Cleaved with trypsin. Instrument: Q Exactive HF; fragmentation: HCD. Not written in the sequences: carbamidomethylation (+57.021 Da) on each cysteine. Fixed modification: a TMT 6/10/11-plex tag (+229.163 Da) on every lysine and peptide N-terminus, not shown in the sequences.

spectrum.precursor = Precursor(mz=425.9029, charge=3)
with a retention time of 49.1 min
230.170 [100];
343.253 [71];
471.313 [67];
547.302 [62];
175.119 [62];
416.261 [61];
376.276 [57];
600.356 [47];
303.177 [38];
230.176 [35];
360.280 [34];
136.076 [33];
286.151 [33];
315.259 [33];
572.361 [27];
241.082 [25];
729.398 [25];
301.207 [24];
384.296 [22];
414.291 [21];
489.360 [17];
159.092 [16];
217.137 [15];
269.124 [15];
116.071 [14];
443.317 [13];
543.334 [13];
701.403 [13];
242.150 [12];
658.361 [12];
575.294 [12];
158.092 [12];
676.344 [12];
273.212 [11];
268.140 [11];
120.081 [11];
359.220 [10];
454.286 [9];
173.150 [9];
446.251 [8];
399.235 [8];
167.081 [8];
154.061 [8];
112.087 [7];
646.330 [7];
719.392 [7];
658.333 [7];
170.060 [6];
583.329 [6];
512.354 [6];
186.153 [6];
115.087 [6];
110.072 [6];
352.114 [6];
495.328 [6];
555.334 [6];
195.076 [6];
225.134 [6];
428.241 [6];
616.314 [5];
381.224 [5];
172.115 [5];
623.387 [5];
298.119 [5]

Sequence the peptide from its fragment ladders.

For precursor m/z 425.9029 and charge 3+: neutral mass 1274.687 Da.

y ions: C-terminus first, starting mass water plus a proton (19.018):
y1 175.119: +156.101 = R
y2 303.177: +128.058 = Q
y3 416.261: +113.084 = L/I
y4 547.302: +131.041 = M
y5 676.344: +129.042 = E
Difference between MH+ and the last y ion: 599.35 = an unresolved gap

Beginning at a proton (1.007), read the b ions from the N-terminus:
b1 343.253: +342.246 = L/I with the terminal +229.16
b2 471.313: +128.060 = Q
b3 600.356: +129.043 = E
b4 729.398: +129.042 = E

Assigned peptide LQEEMLQR, theoretical mass 1274.686 Da. The mass differences alone cannot distinguish L from I.

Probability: 99%
Peak labels: 112.087 is imm R-NH3, 158.092 is y_1-NH3, 175.119 is y_1, 230.170 is whole tag, 242.150 is int LQ, 286.151 is y_2-NH3, 303.177 is y_2, 315.259 is a_1, 343.253 is b_1, 399.235 is y_3-NH3, 416.261 is y_3, 443.317 is a_2, 454.286 is b_2-NH3, 471.313 is b_2, 547.302 is y_4, 572.361 is a_3, 583.329 is b_3-NH3, 600.356 is b_3, 658.333 is y_5-H2O, 676.344 is y_5, 701.403 is a_4, 729.398 is b_4